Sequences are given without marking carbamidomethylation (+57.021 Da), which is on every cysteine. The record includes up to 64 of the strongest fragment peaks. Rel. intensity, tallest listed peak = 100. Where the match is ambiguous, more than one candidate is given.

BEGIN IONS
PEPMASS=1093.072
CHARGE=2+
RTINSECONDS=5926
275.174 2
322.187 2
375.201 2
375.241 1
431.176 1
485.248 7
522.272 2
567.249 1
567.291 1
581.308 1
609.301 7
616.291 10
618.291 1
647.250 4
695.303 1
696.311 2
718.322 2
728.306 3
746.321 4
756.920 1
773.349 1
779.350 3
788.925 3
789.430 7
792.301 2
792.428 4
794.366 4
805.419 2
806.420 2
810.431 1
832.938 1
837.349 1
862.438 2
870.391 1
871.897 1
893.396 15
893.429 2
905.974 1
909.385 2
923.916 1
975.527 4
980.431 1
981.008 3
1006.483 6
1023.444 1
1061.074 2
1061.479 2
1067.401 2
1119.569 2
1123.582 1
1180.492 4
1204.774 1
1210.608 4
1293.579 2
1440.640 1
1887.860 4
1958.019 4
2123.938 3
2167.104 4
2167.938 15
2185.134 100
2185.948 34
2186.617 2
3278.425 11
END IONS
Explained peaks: 275.17 = y3 +GAK | 792.43 = y8 | 1123.58 = y11 +M(+15.99)AL | 1210.61 = y12 +S | 788.93 = y16^2+ | 905.97 = y18^2+ +FS | 1958.02 = y19 +F | 375.20 = b3 +NIF | 522.27 = b4 +F | 609.30 = b5 +S | 805.42 = b7 +PV | 862.44 = b8 +G | 975.53 = b9 +I | 756.92 = y16-CH4SO^2+ | 581.31 = a5 | 1061.07 = p-CH4SO^2+ | 2185.13 = p | 806.42 = b7 isotope
Call: NIFFSPVGISM(+15.99)ALSM(+15.99)LAVGAK (confidence 0.90)
Chemical formula: C99H161N23O28S2
Calculated monoisotopic mass: 2184.1323 Da
Intensity explained: 45%
Cleavages seen: 10 of 20
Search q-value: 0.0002
Order not fixed by the main ion series: N1-I2, P6-V7, M11-L13, S14-V18, G19-K21

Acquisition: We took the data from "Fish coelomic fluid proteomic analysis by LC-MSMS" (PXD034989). The digesting enzyme was trypsin. MS used: timsTOF Pro.